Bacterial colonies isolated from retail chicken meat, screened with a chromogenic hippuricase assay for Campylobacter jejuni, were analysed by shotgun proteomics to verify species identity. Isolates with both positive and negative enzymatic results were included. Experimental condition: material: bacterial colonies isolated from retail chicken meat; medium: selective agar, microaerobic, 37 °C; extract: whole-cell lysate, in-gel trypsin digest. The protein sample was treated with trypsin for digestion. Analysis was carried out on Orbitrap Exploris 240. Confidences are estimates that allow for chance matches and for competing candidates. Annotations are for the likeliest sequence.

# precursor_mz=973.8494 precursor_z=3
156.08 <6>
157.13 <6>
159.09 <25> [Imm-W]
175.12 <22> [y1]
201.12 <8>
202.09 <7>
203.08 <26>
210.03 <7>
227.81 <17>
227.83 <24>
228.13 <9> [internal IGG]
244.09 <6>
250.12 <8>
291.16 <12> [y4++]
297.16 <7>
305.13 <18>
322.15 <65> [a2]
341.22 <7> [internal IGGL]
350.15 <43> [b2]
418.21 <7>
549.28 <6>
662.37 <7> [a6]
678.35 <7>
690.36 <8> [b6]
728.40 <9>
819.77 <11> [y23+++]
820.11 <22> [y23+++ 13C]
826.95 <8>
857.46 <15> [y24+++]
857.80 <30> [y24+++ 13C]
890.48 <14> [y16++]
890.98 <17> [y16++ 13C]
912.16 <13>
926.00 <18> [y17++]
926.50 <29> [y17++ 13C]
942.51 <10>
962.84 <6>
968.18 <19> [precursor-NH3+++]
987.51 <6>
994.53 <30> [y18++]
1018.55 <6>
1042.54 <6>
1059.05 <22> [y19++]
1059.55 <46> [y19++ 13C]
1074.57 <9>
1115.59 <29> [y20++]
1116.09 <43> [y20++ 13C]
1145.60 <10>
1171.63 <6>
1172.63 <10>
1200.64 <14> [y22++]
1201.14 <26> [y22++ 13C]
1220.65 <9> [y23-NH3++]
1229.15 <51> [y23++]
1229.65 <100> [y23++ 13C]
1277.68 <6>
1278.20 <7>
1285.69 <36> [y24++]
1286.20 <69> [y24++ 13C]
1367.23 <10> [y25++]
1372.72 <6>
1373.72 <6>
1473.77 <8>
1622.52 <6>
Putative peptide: WYIGGLIEHAGAVLAFTNPTINSYRR (0.90)
PTMs: none; Calculated monoisotopic mass: 2918.5191 Da; Error: +2.5 ppm; Share of listed intensity explained: 74%; Bond coverage: 11 of 25; Observed mass: 2918.526 Da